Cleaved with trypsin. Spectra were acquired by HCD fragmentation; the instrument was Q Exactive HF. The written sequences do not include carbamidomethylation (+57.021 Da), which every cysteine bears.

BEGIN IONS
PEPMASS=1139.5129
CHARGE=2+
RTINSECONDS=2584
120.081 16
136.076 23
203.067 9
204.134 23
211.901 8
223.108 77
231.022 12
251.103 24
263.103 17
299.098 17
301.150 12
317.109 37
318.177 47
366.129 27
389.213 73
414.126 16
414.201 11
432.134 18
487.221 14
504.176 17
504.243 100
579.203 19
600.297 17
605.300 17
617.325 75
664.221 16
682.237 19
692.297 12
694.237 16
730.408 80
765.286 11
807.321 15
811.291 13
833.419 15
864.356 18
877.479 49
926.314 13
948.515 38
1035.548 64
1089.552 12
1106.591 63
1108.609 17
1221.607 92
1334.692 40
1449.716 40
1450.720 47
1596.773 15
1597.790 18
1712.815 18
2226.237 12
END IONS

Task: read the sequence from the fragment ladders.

The precursor m/z of 1139.5129 at charge 2+ translates to a neutral mass of 2277.011 Da.

y series read C-terminus first; origin at water plus a proton (19.018):
y2 204.134: +185.116 = possibly G + K (order not shown)
y3 318.177: +114.043 = N
y4 389.213: +71.036 = A
y5 504.243: +115.030 = D
y6 617.325: +113.082 = L/I
y7 730.408: +113.083 = L/I
y8 877.479: +147.071 = F
y9 948.515: +71.036 = A
y10 1035.548: +87.033 = S
y11 1106.591: +71.043 = A
y12 1221.607: +115.016 = D
y13 1334.692: +113.085 = L/I
y14 1449.716: +115.024 = D
y15 1596.773: +147.057 = F
Going from the last y ion to the whole peptide (MH+): 681.25 = residues not identified by this step

The b series goes from the N-terminus, and its starting value is a proton (1.007):
b2 251.103: +250.096 = possibly S + Y (order not shown)
b3 366.129: +115.026 = D
b? 682.237: +316.108 = residues not identified by this step

Together the steps give {250.096}D{316.108}FDLDASAFLLDAN{185.116}, with each open stretch written as its mass. I and L are not distinguished.

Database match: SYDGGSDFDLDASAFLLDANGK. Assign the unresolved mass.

250.096 Da is SY, whose residues add up to 250.095.
316.108 Da is GGSD, whose residues add up to 316.102.
185.116 Da is GK, whose residues add up to 185.116.
The peptide's calculated mass is 2277.007 Da.

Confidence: confident, 99%
Peak annotations:
504.243	y5
1221.607	y12
730.408	y7
223.108	a2
617.325	y6
389.213	y4
1035.548	y10
1106.591	y11
877.479	y8
318.177	y3
1450.720	y14 isotope
1334.692	y13
1449.716	y14
948.515	y9
317.109	internal DGGS
366.129	b3
251.103	b2
204.134	y2
136.076	Y immonium
682.237	b7
600.297	y6-NH3
263.103	internal DF
664.221	b7-H2O
120.081	F immonium
1596.773	y15
487.221	y5-NH3
811.291	b8-H2O
926.314	b9-H2O
1089.552	y11-NH3
301.150	y3-NH3
414.201	internal LDAN
203.067	internal SD